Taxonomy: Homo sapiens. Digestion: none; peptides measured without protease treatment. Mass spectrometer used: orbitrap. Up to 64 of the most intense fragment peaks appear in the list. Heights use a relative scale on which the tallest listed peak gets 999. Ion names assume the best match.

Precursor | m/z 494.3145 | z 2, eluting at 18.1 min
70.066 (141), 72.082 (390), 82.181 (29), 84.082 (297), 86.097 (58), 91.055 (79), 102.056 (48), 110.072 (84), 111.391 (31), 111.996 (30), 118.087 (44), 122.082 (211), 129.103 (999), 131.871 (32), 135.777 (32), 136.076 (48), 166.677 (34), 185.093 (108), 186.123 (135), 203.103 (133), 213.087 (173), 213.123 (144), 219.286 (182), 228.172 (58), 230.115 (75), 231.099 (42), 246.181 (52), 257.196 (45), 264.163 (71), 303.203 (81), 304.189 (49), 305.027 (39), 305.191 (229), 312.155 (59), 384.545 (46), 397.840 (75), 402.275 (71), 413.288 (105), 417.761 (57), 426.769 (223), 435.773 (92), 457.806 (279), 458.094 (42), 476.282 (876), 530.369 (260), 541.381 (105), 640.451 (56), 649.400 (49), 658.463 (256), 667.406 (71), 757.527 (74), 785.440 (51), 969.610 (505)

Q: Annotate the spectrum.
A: 72.082 imm(V) | 84.082 imm(K-NH3) | 530.369 y5 | 658.463 y6 | 426.769 b8-H2O++ | 213.087 b2-H2O | 203.103 a2 | 413.288 internal-KKVG | 435.773 b8++ | 303.203 y3 | 757.527 y7 | 667.406 b6-H2O | 402.275 y4 | 312.155 b3-H2O | 228.172 y2-H2O | 246.181 y2 | 102.056 a1 | 118.087 y1 | 231.099 b2

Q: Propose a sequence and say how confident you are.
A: ETVKKVGKV
Probability correct: 99%
Runners-up: none found

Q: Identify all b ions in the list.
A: b2 and b8.